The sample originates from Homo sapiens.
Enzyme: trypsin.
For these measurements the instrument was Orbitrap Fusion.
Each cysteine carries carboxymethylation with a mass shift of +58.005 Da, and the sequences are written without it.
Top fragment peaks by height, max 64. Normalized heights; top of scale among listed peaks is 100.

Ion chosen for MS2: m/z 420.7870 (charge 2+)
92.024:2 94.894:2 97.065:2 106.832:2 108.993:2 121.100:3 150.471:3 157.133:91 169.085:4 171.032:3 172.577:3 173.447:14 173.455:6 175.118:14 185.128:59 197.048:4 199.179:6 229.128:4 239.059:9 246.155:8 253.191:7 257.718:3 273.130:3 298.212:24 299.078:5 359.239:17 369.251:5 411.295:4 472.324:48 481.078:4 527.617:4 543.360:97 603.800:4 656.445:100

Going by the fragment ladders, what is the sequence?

Precursor m/z 420.7870, charge 2+, neutral mass 839.559 Da.

Series: y; read from: C-terminus; start: water plus a proton (19.018):
y1 175.118: +156.100 = R
y2 246.155: +71.037 = A
y3 359.239: +113.084 = L/I
y4 472.324: +113.085 = L/I
y5 543.360: +71.036 = A
y6 656.445: +113.085 = L/I
From the final y ion to the whole peptide (MH+): 184.12 = possibly A + L/I (order not shown)

b series, reading in from the N-terminus, initial value a proton (1.007):
b2 185.128: +184.121 = possibly A + L/I (order not shown)
b3 298.212: +113.084 = L/I
b4 369.251: +71.039 = A

These singly charged ions give only part of the sequence: [gap 184.121]LALLAR. Read L as L or I.

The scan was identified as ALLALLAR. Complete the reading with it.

AL weighs 184.121, for the gap of 184.121.
Its calculated mass is 839.559 Da, and the precursor gives 839.559.

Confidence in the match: very high, 99%
Marked peaks:
mz,ion
656.45,y6
543.36,y5
157.13,a2
185.13,b2
472.32,y4
298.21,b3
359.24,y3
175.12,y1
246.16,y2
369.25,b4
229.13,y2-17
411.30,int(LLAL)